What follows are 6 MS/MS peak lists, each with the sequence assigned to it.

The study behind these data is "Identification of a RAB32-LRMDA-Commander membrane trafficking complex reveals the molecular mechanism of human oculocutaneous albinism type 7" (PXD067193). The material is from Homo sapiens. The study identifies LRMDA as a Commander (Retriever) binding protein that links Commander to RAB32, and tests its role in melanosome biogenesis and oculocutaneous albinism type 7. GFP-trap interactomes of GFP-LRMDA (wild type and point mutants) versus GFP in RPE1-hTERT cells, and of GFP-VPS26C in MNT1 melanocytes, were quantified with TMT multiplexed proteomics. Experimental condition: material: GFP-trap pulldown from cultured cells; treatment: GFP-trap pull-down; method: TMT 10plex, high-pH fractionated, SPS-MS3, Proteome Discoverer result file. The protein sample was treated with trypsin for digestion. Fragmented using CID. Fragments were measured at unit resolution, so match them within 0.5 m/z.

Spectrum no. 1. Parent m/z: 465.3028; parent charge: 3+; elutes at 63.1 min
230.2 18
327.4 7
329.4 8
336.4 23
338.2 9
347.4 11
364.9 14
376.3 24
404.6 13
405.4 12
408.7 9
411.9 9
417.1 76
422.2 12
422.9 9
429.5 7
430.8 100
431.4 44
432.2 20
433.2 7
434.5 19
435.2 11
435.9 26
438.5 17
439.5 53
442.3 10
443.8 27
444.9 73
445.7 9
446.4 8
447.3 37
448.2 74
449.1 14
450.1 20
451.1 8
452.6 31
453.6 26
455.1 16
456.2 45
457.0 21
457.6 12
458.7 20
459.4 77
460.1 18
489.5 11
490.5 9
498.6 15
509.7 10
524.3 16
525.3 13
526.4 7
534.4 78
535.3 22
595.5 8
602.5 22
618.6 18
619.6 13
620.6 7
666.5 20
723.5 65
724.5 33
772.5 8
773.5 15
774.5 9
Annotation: 376.3 y1 +K[TMT6plex], 534.4 y3 +AS, 336.4 y4++ +H, 364.9 y5++ +G, 456.2 b2 +[TMT6plex]-LI, 666.5 b4 +PL, 723.5 b5 +G, 430.8 b6++ +H, 327.4 y4-H2O++, 459.4 p-H2O+++, 535.3 y3 isotope, 724.5 b5 isotope
ID: [TMT6plex]-LIPLGHASK[TMT6plex]
Match probability: 0.95
Protein: ERBB receptor feedback inhibitor 1 (ERRFI1, Q9UJM3)
Organism: Homo sapiens

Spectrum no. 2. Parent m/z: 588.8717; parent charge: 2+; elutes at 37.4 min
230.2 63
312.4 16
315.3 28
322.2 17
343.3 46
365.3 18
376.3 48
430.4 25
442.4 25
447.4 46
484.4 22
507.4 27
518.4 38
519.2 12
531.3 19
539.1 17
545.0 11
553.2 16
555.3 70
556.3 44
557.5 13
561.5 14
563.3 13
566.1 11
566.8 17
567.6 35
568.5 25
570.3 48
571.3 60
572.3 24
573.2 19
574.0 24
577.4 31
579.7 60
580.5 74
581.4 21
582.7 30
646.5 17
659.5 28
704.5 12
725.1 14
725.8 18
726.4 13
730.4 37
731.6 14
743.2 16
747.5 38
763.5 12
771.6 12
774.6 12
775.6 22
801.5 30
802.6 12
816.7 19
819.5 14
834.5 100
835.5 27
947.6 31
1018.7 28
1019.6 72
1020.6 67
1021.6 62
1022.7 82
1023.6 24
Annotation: 376.3 y1 +K[TMT6plex], 447.4 y2 +A, 518.4 y3 +A, 646.5 y4 +Q, 747.5 y5 +T, 834.5 y6 +S, 343.3 b1 +[TMT6plex]-L, 430.4 b2 +S, 531.3 b3 +T, 659.5 b4 +Q, 730.4 b5 +A, 801.5 b6 +A, 315.3 a1, 579.7 p-H2O++, 519.2 y3 isotope, 731.6 b5 isotope, 802.6 b6 isotope, 835.5 y6 isotope
ID: [TMT6plex]-LSTQAAK[TMT6plex]
Match probability: 0.99
Protein: LysM and putative peptidoglycan-binding domain-containing protein 2 (LYSMD2, Q8IV50)
Organism: Homo sapiens

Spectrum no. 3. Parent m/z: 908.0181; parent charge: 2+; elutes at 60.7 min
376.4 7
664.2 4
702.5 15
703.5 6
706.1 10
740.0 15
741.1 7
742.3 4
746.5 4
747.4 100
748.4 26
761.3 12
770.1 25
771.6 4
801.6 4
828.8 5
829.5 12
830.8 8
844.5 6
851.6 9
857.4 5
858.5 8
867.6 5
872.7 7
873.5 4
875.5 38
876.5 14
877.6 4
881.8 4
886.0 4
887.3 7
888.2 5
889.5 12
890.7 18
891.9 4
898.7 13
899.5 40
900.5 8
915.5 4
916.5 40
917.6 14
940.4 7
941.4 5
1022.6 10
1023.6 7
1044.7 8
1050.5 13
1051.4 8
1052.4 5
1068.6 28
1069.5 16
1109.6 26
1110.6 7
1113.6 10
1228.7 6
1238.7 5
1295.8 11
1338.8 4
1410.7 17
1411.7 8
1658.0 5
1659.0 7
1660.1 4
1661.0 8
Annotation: 376.4 y1 +K[TMT6plex], 771.6 y4 +YMT, 899.5 y6 +GA, 1113.6 y8 +VD, 1228.7 y9 +D, 702.5 b2 +[TMT6plex]-K[TMT6plex]D, 801.6 b3 +V, 916.5 b4 +D, 1044.7 b6 +GA, 1338.8 b8 +YM, 703.5 b2 isotope, 900.5 y6 isotope, 917.6 b4 isotope
ID: [TMT6plex]-K[TMT6plex]DVDGAYMTK[TMT6plex]
Match probability: 0.98
Protein: Keratin, type II cytoskeletal 1 (KRT1, P04264)
Organism: Homo sapiens

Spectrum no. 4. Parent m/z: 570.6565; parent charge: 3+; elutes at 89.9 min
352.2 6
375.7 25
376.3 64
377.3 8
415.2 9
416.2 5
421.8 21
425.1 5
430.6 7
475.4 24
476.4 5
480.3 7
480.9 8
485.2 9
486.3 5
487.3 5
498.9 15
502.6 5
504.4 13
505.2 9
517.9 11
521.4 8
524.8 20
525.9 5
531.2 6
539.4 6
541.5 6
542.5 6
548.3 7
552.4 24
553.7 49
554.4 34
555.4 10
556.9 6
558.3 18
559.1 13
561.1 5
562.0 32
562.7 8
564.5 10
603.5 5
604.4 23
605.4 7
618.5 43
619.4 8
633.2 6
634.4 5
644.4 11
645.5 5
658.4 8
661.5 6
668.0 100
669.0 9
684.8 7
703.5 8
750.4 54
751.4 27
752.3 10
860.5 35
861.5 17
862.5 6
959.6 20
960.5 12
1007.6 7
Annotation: 376.3 y1 +K[TMT6plex], 475.4 y2 +V, 604.4 y3 +E, 703.5 y4 +V, 658.4 b4, 1007.6 b7 +EGY, 504.4 b7++, 553.7 b8++ +V, 618.5 b9++ +E, 668.0 b10++ +V, 517.9 y7-H2O++, 377.3 y1 isotope, 476.4 y2 isotope, 605.4 y3 isotope
ID: [TMT6plex]-TPVMEGYVEVK[TMT6plex]
Match probability: 0.90
Protein: Lysyl oxidase homolog 2 (LOXL2, Q9Y4K0)
Organism: Homo sapiens

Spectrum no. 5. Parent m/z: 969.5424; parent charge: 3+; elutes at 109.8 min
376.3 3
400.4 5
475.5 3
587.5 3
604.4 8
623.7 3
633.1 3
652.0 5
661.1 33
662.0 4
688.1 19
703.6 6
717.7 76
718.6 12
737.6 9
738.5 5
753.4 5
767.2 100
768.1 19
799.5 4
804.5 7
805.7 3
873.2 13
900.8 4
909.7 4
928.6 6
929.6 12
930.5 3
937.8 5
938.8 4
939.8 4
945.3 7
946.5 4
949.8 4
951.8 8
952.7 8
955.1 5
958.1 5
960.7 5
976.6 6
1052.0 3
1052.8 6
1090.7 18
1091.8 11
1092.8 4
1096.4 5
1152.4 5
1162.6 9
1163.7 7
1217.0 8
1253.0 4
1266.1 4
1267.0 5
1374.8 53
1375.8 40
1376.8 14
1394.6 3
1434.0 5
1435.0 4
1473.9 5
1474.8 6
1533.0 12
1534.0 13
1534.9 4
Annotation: 376.3 y1 +K[TMT6plex], 475.5 y2 +V, 604.4 y3 +E, 804.5 y5 +SI, 976.6 y7 +GD, 1374.8 y10 +PDW, 688.1 y10++, 1473.9 y11 +V, 737.6 y11++, 587.5 b1 +[TMT6plex]-K[TMT6plex], 799.5 b3 +PD, 400.4 b3++, 661.1 b8++, 1434.0 b9 +I, 1533.0 b10 +V, 767.2 b10++, 1052.0 b15++, 1217.0 b18++ +SIE, 717.7 y4 or b9++, 873.2 y14++ or b12++, 1162.6 y8 or b6, 805.7 y5 isotope, 1375.8 y10 isotope, 1435.0 b9 isotope, 1474.8 y11 isotope, 1534.0 b10 isotope
ID: [TMT6plex]-K[TMT6plex]PDYVTTGIVPDWGDSIEVK[TMT6plex]
Match probability: 0.99
Protein: Methionine aminopeptidase 1D, mitochondrial (METAP1D, Q6UB28)
Organism: Homo sapiens

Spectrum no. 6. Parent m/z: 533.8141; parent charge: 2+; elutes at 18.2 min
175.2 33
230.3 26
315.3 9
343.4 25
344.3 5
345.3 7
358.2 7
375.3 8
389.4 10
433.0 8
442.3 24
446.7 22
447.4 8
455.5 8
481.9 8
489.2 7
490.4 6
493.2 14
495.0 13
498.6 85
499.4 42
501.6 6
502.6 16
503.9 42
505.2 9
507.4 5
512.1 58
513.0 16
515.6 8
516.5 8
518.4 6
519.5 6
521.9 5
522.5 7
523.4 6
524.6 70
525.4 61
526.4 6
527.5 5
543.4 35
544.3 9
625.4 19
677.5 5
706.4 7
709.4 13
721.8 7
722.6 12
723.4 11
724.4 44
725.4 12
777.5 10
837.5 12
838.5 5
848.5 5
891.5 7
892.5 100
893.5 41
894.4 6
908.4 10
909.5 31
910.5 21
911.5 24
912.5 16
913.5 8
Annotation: 175.2 y1 +R, 625.4 y5, 724.4 y6 +V, 343.4 b1 +[TMT6plex]-L, 442.3 b2 +V, 543.4 b3 +T, 777.5 b5 +PH, 389.4 b5++, 892.5 b6 +D, 507.4 y4-NH3, 706.4 y6-H2O, 315.3 a1, 515.6 a3, 524.6 p-H2O++, 544.3 b3 isotope, 725.4 y6 isotope, 893.5 b6 isotope
ID: [TMT6plex]-LVTPHDR
Match probability: 0.95
Protein: SHC-transforming protein 1 (SHC1, P29353)
Organism: Homo sapiens